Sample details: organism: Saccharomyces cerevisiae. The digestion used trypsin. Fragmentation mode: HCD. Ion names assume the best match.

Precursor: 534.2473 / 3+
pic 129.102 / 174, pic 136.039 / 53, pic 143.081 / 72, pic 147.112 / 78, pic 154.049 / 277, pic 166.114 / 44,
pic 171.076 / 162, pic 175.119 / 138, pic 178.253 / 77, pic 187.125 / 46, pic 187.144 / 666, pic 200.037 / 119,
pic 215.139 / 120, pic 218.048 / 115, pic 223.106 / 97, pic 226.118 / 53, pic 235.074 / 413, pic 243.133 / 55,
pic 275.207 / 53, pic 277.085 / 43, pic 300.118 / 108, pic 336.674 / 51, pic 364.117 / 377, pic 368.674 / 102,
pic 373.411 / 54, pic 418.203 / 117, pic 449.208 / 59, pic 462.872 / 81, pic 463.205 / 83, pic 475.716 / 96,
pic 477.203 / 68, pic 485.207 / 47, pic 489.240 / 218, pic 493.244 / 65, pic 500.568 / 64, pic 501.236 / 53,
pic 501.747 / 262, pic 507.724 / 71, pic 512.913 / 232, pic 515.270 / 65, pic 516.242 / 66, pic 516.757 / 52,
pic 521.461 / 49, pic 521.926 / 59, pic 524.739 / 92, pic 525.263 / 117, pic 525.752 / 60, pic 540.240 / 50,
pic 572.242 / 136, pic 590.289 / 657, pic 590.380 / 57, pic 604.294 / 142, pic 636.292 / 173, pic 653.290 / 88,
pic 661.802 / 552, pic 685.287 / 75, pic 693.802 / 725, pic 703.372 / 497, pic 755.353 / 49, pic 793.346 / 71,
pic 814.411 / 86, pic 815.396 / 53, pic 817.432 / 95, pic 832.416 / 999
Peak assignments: 693.802 (y10++), 187.144 (a2), 661.802 (y10-CH4SO++), 512.913 (precursor-CH4SO+++), 636.292 (y9++), 175.119 (y1), 572.242 (y8++), 215.139 (b2), 368.674 (y5++), 463.205 (y10+++ isotope), 462.872 (y10+++), 685.287 (y10-NH3++), 507.724 (y7++), 500.568 (y11+++), 336.674 (y5-CH4SO++), 540.240 (y8-CH4SO++), 166.114 (y2++)
Match: TIDKEYDM(ox)EERR
Match probability: 99%
Modifications: oxidation on M8 | Chemical formula: C65H105N19O26S | Explained intensity: 33% | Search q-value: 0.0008 | Residues the ladder does not order: Y6-D7, M8-E10